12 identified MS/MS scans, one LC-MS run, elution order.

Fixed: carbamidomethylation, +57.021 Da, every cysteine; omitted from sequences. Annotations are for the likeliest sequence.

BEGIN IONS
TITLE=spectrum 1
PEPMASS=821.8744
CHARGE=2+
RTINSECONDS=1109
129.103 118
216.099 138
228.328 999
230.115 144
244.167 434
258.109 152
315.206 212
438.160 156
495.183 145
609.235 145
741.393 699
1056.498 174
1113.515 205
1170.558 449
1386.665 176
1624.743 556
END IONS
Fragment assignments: 244.167 = y2 +PK | 315.206 = y3 +A | 741.393 = y7 | 1056.498 = y11 | 1113.515 = y12 +G | 1170.558 = y13 +G | 258.109 = b2 +QE | 129.103 = y1-H2O | 230.115 = a2 | 216.099 = int. SQ
Sequences that fit:
1. QEGGTGGGGSNPNSQAPK - fairly confident
Explained intensity: 56%
Order not shown by the fragments: Q1-E2, G3-T5, G8-N11, P12-Q15, P17-K18

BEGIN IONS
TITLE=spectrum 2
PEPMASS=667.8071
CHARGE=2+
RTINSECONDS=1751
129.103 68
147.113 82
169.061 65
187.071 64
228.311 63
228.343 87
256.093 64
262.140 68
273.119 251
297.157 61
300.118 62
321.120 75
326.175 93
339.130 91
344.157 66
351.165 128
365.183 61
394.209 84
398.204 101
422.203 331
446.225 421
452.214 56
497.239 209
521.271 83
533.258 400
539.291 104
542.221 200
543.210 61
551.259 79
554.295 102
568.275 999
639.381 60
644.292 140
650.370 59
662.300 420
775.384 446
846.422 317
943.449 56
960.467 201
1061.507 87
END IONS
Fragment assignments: 147.113 = y1 +K | 262.140 = y2 +D | 446.225 = y4 +PS | 533.258 = y5 +S | 662.300 = y6 +E | 775.384 = y7 +I | 846.422 = y8 +A | 960.467 = y9 +N | 1061.507 = y10 +T | 187.071 = b2 +EG | 129.103 = y1-H2O | 644.292 = y6-H2O | 169.061 = b2-H2O | 256.093 = b3-H2O | 542.221 = b6-H2O | 543.210 = b6-NH3 | 300.118 = int. PSD
Sequences that fit:
1. EGSTNAIESPSDK - confident
Explained intensity: 49%
Order not shown by the fragments: E1-G2, P10-S11

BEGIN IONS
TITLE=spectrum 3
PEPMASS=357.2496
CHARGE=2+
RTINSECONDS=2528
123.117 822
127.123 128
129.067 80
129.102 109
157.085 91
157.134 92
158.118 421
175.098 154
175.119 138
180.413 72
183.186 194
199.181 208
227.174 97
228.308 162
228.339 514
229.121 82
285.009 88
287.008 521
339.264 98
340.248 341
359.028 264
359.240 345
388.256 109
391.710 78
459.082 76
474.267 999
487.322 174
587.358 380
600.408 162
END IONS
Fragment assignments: 388.256 = y4 | 487.322 = y5 +V | 600.408 = y6 +L | 227.174 = b2 +IL | 129.102 = y1-H2O | 199.181 = a2
Sequences that fit:
1. ILVVAAK - fairly confident
Explained intensity: 12%
Order not shown by the fragments: V4-K7

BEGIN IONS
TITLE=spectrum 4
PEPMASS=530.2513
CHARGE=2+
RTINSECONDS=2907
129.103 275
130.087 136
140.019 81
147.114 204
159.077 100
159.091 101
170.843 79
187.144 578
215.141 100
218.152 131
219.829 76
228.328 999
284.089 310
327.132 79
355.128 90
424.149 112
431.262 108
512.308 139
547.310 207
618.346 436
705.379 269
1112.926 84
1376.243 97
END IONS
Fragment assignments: 147.114 = y1 +K | 218.152 = y2 +A | 547.310 = y5 +TDL | 618.346 = y6 +A | 705.379 = y7 +S | 284.089 = b3 +(-17.03)-QGD | 355.128 = b4 +A | 129.103 = y1-H2O | 130.087 = y1-NH3 | 424.149 = b5-H2O | 327.132 = a4
Sequences that fit:
1. (-17.03)-QGDASATDLAK - confident
Explained intensity: 47%
Order not shown by the fragments: Q1-D3, T7-L9

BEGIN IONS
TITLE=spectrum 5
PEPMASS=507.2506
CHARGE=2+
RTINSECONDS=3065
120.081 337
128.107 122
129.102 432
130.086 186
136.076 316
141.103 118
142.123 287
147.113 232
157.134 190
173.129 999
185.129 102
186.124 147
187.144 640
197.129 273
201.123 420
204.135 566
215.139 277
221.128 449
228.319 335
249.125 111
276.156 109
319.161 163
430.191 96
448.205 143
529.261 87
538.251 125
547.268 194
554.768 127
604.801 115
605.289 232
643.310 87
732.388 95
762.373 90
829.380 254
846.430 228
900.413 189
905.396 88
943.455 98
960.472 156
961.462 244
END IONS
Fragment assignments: 147.113 = y1 +K | 276.156 = y2 +E | 538.251 = y4 +FD | 829.380 = y6 +YQ | 900.413 = y7 +A | 185.129 = b2 +LA | 129.102 = y1-H2O | 130.086 = y1-NH3 | 157.134 = a2 | 120.081 = imm. F | 136.076 = imm. Y
Sequences that fit:
1. LAYQFDEK - confident
Explained intensity: 26%
Order not shown by the fragments: Y3-Q4, F5-D6

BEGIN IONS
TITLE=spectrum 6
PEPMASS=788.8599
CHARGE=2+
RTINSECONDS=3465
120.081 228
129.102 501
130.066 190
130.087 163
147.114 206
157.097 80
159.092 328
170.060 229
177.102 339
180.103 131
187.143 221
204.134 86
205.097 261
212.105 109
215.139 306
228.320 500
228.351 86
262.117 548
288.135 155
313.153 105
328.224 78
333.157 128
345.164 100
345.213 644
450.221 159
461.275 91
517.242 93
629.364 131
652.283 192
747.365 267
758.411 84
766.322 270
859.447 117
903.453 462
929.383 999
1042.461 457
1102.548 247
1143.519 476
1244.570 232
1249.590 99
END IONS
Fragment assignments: 147.114 = y1 +K | 450.221 = y4 +TSD | 652.283 = y6 +SD | 766.322 = y7 +N | 929.383 = y8 +Y | 1042.461 = y9 +I | 1143.519 = y10 +T | 1244.570 = y11 +T | 205.097 = b2 +GF | 262.117 = b3 +G | 333.157 = b4 +A | 129.102 = y1-H2O | 130.087 = y1-NH3 | 517.242 = b6-H2O | 177.102 = a2 | 187.143 = int. TI-CO | 215.139 = int. TI | 120.081 = imm. F
Sequences that fit:
1. GFGATTIYNSDTSDK - confident
Explained intensity: 57%
Order not shown by the fragments: G1-F2, S10-D11, T12-D14

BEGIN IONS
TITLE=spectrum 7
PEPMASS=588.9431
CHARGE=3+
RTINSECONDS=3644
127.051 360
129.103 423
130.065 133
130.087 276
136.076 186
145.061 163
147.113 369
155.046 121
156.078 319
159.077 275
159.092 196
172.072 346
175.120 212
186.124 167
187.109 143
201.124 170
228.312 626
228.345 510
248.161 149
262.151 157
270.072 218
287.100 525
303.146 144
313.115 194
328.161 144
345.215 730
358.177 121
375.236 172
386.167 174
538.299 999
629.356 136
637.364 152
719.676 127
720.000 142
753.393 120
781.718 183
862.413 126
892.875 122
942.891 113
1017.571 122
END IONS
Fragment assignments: 175.120 = y1 +R | 262.151 = y2 +S | 375.236 = y3 +I | 538.299 = y4 +Y | 637.364 = y5 +V | 172.072 = b2 +GN | 287.100 = b3 +D | 386.167 = b4 +V | 155.046 = b2-NH3 | 270.072 = b3-NH3 | 136.076 = imm. Y
Sequences that fit:
1. GNDVINGGDGNDVYISR - confident
Explained intensity: 32%
Order not shown by the fragments: G1-N2, I5-D12

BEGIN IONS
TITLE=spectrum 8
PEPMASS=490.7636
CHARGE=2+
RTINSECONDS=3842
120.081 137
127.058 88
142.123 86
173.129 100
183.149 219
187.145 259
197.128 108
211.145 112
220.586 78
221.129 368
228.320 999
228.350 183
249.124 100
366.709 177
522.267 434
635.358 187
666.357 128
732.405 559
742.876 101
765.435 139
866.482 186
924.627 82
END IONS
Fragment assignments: 522.267 = y4 | 635.358 = y5 +L | 732.405 = y6 +P | 366.709 = y6++ | 249.124 = b2 +TF | 221.129 = a2 | 183.149 = int. PL-CO | 211.145 = int. PL | 120.081 = imm. F
Sequences that fit:
1. TFPLYSPR - fairly confident
Explained intensity: 47%
Order not shown by the fragments: T1-F2, Y5-R8

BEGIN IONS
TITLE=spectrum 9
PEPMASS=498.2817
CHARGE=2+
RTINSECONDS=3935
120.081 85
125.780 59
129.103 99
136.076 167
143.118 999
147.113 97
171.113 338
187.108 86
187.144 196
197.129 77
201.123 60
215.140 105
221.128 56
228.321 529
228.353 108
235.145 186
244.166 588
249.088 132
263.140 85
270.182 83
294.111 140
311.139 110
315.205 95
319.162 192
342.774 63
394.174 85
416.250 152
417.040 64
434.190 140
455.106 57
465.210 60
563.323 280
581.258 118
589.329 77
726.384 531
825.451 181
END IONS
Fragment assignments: 147.113 = y1 +K | 244.166 = y2 +P | 315.205 = y3 +A | 416.250 = y4 +T | 563.323 = y5 +F | 726.384 = y6 +Y | 825.451 = y7 +V | 171.113 = b2 +GI | 270.182 = b3 +V | 129.103 = y1-H2O | 143.118 = a2 | 235.145 = int. VY-CO | 263.140 = int. VY | 311.139 = int. YF | 120.081 = imm. F | 136.076 = imm. Y
Sequences that fit:
1. GIVYFTAPK - confident
Explained intensity: 63%
Order not shown by the fragments: G1-I2

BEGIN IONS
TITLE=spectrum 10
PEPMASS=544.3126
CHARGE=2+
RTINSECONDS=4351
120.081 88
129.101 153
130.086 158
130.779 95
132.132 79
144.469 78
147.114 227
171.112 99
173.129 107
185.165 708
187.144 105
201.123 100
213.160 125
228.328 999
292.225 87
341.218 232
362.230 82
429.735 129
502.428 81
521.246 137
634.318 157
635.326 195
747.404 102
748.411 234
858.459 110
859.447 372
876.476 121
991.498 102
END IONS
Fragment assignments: 147.114 = y1 +K | 521.246 = y4 +DQM | 634.318 = y5 +L | 747.404 = y6 +L | 213.160 = b2 +VI | 341.218 = b3 +Q | 129.101 = y1-H2O | 130.086 = y1-NH3 | 185.165 = a2
Sequences that fit:
1. VIQLLDQMK - confident
Explained intensity: 38%
Order not shown by the fragments: V1-I2, D6-M8

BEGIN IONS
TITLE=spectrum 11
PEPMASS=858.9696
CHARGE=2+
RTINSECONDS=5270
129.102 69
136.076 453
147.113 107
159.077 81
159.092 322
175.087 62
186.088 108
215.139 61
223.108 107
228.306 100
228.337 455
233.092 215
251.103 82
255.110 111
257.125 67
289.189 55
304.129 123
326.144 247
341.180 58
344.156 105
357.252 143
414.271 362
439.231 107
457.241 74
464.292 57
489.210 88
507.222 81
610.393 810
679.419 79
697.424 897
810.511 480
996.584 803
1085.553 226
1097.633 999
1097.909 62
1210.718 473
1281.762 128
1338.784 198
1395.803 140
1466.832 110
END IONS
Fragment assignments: 147.113 = y1 +K | 357.252 = y3 +PI | 414.271 = y4 +G | 610.393 = y6 +PV | 697.424 = y7 +S | 810.511 = y8 +I | 996.584 = y9 +W | 1097.633 = y10 +T | 1210.718 = y11 +L | 1281.762 = y12 +A | 1338.784 = y13 +G | 1395.803 = y14 +G | 1466.832 = y15 +A | 251.103 = b2 +YS | 507.222 = b6 | 129.102 = y1-H2O | 679.419 = y7-H2O | 233.092 = b2-H2O | 304.129 = b3-H2O | 489.210 = b6-H2O | 223.108 = a2 | 159.077 = int. SA | 186.088 = int. AGG | 215.139 = int. LT | 257.125 = int. AGGA | 341.180 = int. SPVG | 136.076 = imm. Y | 159.092 = imm. W
Sequences that fit:
1. YSAGGALTWISPVGPIK - confident
Explained intensity: 82%
Order not shown by the fragments: Y1-S2, P12-V13, P15-I16

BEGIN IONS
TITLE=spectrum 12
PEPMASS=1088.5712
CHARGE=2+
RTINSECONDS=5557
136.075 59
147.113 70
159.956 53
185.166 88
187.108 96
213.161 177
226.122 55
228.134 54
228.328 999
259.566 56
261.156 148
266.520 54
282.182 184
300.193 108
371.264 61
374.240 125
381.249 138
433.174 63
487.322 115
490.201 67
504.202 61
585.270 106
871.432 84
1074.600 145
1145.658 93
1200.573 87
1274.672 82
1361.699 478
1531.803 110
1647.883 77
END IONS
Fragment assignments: 147.113 = y1 +K | 261.156 = y2 +N | 374.240 = y3 +L | 487.322 = y4 +I | 1074.600 = y10 | 1274.672 = y12 +EA | 1361.699 = y13 +S | 1531.803 = y15 +GI | 213.161 = b2 +IV | 300.193 = b3 +S | 282.182 = b3-H2O | 381.249 = b4-H2O | 185.166 = a2 | 187.108 = int. VS | 228.134 = int. LN | 433.174 = int. SVMD
Sequences that fit:
1. IVSVMDGISEAGAMQSIILNK - confident
Explained intensity: 53%
Order not shown by the fragments: I1-V2, V4-D6, G7-I8, E10-A11, G12-I17

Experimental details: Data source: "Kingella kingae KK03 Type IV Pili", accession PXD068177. The sample was taken from Kingella kingae PYKK081. Experimental condition: strain: KK03; genotype: wild type; material: purified type IV pili; medium: chocolate agar. The peptides result from digestion with trypsin. These spectra were measured on Orbitrap Exploris 480.